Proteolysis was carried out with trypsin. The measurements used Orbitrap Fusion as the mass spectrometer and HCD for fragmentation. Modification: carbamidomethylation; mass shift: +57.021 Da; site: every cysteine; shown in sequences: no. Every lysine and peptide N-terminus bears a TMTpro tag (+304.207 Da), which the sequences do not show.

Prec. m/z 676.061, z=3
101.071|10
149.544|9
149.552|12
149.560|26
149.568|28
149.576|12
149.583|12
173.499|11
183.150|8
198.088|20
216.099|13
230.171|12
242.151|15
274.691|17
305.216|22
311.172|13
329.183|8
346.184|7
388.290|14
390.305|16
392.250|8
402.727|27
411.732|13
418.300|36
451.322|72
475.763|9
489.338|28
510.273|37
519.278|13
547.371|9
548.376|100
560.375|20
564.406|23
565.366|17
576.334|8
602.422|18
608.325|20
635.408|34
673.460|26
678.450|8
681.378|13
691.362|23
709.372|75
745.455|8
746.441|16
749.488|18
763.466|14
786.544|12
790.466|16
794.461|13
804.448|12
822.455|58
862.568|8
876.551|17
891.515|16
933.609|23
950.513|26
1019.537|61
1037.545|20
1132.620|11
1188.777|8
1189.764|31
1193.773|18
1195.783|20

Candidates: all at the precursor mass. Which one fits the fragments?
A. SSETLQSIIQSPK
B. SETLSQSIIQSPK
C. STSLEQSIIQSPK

Answer: A

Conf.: 99%
Explained peaks: 101.071 [Q immonium], 198.088 [internal QS-H2O], 216.099 [internal QS], 242.151 [internal LQ], 274.691 [y2++], 305.216 [whole tag], 311.172 [internal LQS-H2O], 329.183 [internal LQS], 392.250 [b1], 451.322 [y1], 548.376 [y2], 608.325 [b3], 635.408 [y3], 681.378 [a4], 691.362 [b4-H2O], 709.372 [b4], 745.455 [y4-H2O], 746.441 [y4-NH3], 763.466 [y4], 794.461 [a5], 804.448 [b5-H2O], 822.455 [b5], 876.551 [y5], 950.513 [b6], 1019.537 [b7-H2O], 1037.545 [b7], 1132.620 [b8-H2O]
Probable second peptide in the scan: IALALNK [z=2] - 489.338 [b2], 565.366 [y2], 602.422 [b3], 673.460 [b4], 678.450 [y3], 749.488 [y4], 786.544 [b5], 862.568 [y5], 933.609 [y6]